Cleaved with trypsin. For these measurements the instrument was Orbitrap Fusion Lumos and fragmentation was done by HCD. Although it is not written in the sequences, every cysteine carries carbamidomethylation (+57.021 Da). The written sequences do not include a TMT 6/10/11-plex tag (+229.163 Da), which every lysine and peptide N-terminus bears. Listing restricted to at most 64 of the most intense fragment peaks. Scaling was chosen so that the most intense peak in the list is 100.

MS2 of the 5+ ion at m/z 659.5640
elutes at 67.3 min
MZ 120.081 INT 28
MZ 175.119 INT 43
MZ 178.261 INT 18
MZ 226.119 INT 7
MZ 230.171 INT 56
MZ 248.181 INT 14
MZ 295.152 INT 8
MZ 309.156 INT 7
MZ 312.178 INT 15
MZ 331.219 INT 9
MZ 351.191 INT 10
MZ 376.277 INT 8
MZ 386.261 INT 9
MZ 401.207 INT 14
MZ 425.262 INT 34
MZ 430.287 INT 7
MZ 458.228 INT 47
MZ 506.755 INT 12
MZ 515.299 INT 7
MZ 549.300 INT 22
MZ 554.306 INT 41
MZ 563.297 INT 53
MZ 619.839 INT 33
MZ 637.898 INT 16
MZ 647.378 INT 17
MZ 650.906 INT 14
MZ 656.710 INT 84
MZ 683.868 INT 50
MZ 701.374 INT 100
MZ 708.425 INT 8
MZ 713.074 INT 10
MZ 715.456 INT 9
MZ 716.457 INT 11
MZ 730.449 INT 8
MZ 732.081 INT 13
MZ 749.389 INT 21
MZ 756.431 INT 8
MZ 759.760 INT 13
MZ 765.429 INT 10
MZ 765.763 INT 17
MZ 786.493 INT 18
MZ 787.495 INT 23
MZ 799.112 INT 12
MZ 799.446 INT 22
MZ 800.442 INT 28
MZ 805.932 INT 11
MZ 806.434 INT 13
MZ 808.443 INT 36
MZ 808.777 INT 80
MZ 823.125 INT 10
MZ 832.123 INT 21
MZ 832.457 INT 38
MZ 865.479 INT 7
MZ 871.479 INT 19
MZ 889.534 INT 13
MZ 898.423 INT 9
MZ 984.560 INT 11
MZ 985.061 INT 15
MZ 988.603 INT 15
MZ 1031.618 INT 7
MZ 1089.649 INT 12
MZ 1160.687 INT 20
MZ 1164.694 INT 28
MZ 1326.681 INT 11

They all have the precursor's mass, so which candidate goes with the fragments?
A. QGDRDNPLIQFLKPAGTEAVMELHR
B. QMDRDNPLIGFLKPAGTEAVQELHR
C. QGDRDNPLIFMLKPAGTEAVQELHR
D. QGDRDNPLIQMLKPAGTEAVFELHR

D, sequence QGDRDNPLIQMLKPAGTEAVFELHR. b and y ions matched in the spectrum: 10 for A, 5 for B, 10 for C and 22 for D.

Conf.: firm, 99%
Peak annotations:
| m/z | ion |
|---|---|
| 701.374 | y5 |
| 656.710 | b13 3+ |
| 808.777 | b18 3+ 13C |
| 230.171 | cleaved tag |
| 563.297 | b8 2+ |
| 683.868 | b10 2+ |
| 458.228 | b6 2+ |
| 175.119 | y1 |
| 554.306 | y4 |
| 832.457 | b19 3+ 13C |
| 808.443 | b18 3+ |
| 425.262 | y3 |
| 619.839 | b9 2+ |
| 800.442 | y6 |
| 120.081 | imm F |
| 832.123 | b19 3+ |
| 749.389 | b11 2+ |
| 871.479 | y7 |
| 765.763 | b17 3+ 13C |
| 985.061 | b13 2+ 13C |
| 312.178 | y2 |
| 401.207 | b5 2+ |
| 806.434 | b12 2+ 13C |
| 506.755 | b7 2+ |
| 984.560 | b13 2+ |
| 1326.681 | y12 |
| 805.932 | b12 2+ |
| 765.429 | b17 3+ |
| 351.191 | y5 2+ |
| 898.423 | b6-NH3 |
| 295.152 | y2-NH3 |
| 730.449 | QMLK internal |
| 226.119 | PAG internal |